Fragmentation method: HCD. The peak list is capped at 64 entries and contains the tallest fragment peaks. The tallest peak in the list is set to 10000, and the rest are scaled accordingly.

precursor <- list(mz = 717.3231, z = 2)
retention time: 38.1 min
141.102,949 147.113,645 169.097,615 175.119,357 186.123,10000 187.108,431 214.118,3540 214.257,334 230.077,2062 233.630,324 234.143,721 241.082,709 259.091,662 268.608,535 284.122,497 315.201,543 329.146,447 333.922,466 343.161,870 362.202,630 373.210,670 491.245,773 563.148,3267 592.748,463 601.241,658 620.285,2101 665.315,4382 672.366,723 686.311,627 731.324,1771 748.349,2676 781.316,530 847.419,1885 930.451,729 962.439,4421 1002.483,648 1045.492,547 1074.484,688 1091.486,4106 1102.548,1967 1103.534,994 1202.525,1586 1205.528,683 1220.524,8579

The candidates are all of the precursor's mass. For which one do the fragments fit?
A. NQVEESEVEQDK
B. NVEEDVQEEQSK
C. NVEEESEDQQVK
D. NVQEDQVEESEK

B: NVEEDVQEEQSK. Matched b and y ions stand at 1 for A, 12 for B, 7 for C and 3 for D.

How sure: 0.99
Fragment annotation: 147.113 y1, 234.143 y2, 362.202 y3, 491.245 y4, 620.285 y5, 748.349 y6, 847.419 y7, 962.439 y8, 1091.486 y9, 1220.524 y10, 214.118 b2, 343.161 b3, 731.324 y6-NH3, 1202.525 y10-H2O, 186.123 a2, 241.082 int EE-H2O, 259.091 int EE